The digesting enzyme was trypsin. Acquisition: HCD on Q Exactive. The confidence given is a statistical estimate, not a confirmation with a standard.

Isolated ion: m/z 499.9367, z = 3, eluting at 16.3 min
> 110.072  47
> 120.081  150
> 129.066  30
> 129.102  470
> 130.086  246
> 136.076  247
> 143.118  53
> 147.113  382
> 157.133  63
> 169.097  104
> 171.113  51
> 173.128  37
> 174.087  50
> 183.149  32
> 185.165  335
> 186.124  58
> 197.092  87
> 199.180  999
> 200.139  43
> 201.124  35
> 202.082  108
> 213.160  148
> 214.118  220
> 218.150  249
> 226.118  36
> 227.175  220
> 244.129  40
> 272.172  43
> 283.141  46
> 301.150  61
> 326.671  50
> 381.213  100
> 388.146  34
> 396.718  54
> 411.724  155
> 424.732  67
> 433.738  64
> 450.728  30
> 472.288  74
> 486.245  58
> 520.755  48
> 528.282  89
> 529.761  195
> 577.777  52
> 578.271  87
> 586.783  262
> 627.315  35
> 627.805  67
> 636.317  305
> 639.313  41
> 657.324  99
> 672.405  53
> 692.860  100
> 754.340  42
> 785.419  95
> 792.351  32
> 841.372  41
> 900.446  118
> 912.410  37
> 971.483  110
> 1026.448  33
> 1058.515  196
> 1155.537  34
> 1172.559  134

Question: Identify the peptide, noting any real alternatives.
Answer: IIVNSADKEFYAK
Certainty: firm

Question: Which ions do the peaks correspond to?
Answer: a2 (199.180); y1-H2O (129.102); y1 (147.113); IV-CO internal (185.165); y11²⁺ (636.317); y10²⁺ (586.783); y2 (218.150); Imm-Y (136.076); y1-NH3 (130.086); VN internal (214.118); b2 (227.175); y9 (1058.515); y9²⁺ (529.761); Imm-F (120.081); IV internal (213.160); y10 (1172.559); y7 (900.446); y8 (971.483); NS internal (202.082); y3 (381.213); y12²⁺ (692.860); y5 (657.324); y6 (785.419); y4 (528.282); y10-NH3²⁺ (578.271); y11-NH3²⁺ (627.805); VNS internal (301.150); VN-CO internal (186.124); y8²⁺ (486.245); y10-H2O²⁺ (577.777); NS-CO internal (174.087); y9-H2O²⁺ (520.755); VNS-H2O internal (283.141); y2-H2O (200.139); y5-H2O (639.313); DK internal (244.129); y2-NH3 (201.124); y11-H2O²⁺ (627.315); y10-NH3 (1155.537); NSAD internal (388.146); y7²⁺ (450.728)

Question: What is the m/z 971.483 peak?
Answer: For m/z 971.483, the assignment is y8: the last 8 residues (ADKEFYAK), charge 1+.

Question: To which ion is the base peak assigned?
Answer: Ion a2 is the peak at m/z 199.180: the first 2 residues (II), charge 1+, minus CO.